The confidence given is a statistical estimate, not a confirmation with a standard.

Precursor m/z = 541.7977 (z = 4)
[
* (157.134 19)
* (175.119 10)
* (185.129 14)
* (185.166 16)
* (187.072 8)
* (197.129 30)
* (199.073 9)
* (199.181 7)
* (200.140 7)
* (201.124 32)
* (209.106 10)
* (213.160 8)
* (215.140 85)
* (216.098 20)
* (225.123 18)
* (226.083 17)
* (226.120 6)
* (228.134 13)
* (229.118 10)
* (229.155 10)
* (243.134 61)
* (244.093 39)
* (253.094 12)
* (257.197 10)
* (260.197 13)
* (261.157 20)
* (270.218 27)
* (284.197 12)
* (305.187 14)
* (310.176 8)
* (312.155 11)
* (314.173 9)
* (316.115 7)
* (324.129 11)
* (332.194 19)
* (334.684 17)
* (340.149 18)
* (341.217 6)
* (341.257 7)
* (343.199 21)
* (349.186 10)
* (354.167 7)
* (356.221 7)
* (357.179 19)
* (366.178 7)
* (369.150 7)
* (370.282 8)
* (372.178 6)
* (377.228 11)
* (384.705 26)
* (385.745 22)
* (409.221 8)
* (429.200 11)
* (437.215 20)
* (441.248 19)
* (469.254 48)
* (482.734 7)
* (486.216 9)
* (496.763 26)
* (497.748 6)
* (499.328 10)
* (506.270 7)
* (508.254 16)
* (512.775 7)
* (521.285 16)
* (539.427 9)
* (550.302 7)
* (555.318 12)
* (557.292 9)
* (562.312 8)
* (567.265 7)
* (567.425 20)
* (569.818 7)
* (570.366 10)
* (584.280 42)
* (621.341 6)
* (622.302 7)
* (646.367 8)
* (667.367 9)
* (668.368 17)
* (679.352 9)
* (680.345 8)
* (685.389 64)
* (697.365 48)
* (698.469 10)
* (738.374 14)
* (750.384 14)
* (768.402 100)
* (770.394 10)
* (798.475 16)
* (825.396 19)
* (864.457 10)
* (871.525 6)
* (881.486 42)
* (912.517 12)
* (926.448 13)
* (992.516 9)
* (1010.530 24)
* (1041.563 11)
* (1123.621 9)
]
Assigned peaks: [(261.157, "y_2 +NK"), (332.194, "y_3 +A"), (469.254, "y_4 +H"), (584.280, "y_5 +D"), (697.365, "y_6 +L"), (349.186, "y_6++"), (768.402, "y_7 +A"), (384.705, "y_7++"), (881.486, "y_8 +I"), (441.248, "y_8++"), (1010.530, "y_9 +E"), (1123.621, "y_10 +L"), (562.312, "y_10++"), (257.197, "b_2 +KK"), (370.282, "b_3 +L"), (499.328, "b_4 +E"), (570.366, "b_5 +A"), (685.389, "b_6 +D"), (343.199, "b_6++"), (798.475, "b_7 +I"), (912.517, "b_8 +N"), (1041.563, "b_9 +E"), (521.285, "b_9++"), (680.345, "y_6-NH3"), (864.457, "y_8-NH3"), (992.516, "y_9-H2O"), (496.763, "y_9-H2O++"), (668.368, "b_6-NH3"), (334.684, "b_6-NH3++"), (512.775, "b_9-NH3++"), (157.134, "internal IA-CO"), (185.129, "internal IA"), (187.072, "internal AD"), (200.140, "internal IN-CO"), (201.124, "internal DI-CO"), (209.106, "internal HA"), (215.140, "internal LE-CO"), (216.098, "internal NE-CO"), (225.123, "internal LE-H2O"), (226.083, "internal NE-H2O"), (228.134, "internal IN"), (229.118, "internal DI"), (243.134, "internal LE"), (244.093, "internal NE"), (253.094, "internal DH"), (314.173, "internal LEA"), (316.115, "internal EAD"), (324.129, "internal DHA"), (354.167, "internal ELE-H2O"), (356.221, "internal LEI"), (357.179, "internal INE"), (366.178, "internal LDH"), (372.178, "internal ELE"), (429.200, "internal LEAD"), (437.215, "internal ALDH")]
Putative peptide: KKLEADINELEIALDHANK
Confidence in the match: confident, 99%
Modified residues: none
Elemental formula: C94H158N26O32
Theoretical neutral mass: 2163.1535 Da
Explained intensity: 70%
Backbone bonds with an ion: 16 of 18
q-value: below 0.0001
Measured neutral mass: 2163.162 Da
Order taken from the database: N18-K19

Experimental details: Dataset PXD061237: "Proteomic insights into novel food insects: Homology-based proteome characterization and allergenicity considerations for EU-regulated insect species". Six edible insect species were profiled by nanoflow LC-MS/MS to build homology-based protein databases and detect allergens. The design compares species rather than treatments. Sample details: material: dried whole insect powder. The digesting enzyme was trypsin. Instrument = Q Exactive HF.